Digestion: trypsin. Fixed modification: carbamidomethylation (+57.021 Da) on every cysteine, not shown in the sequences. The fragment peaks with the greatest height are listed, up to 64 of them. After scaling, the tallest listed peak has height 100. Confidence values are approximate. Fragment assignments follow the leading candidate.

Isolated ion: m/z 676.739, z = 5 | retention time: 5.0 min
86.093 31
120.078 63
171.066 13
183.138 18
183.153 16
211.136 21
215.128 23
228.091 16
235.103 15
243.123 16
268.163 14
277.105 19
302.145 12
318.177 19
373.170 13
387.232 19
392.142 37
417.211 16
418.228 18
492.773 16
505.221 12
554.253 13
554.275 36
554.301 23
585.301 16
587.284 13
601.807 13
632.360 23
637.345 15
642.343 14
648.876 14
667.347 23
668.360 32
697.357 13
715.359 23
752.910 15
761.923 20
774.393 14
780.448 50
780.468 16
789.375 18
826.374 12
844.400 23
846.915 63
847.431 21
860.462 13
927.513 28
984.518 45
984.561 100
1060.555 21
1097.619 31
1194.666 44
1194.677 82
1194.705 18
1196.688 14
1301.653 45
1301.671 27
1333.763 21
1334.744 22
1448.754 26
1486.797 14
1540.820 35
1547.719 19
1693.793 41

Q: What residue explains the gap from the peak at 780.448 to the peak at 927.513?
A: Between the peaks lies a gap of 147.065, matching phenylalanine (F), for which the residue mass is 147.068.

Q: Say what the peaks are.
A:
120.078: Imm-F
235.103: internal FS
268.163: internal PIG
318.177: internal IGF
373.170: b3
392.142: internal FED
417.211: y3
492.773: y8 2+
554.275: y4
601.807: b11 2+
642.343: b12-H2O 2+
667.347: y5
668.360: y12-NH3 2+
697.357: b6-H2O
715.359: b6
761.923: y14-H2O 2+
780.448: y6
789.375: b14 2+
826.374: b7-H2O
844.400: b7
846.915: b15 2+
847.431: b15 2+ isotope
927.513: y7
984.518: y8
1097.619: y9
1194.677: y10
1301.653: b12
1334.744: y12-H2O
1448.754: b13
1540.820: y14

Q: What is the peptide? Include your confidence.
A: KEDDKVEITSGVFEDFSTGTPIGFLIHNQR
Probability: 0.99

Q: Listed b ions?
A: b3, b6, b7, b11, b12, b13, b14 and b15.

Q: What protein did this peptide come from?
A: Chorismate synthase (aroC, P56122, Helicobacter pylori), residues 58 to 87.

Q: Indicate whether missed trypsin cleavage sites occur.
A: Number missed: 2, directly after K1 and K5.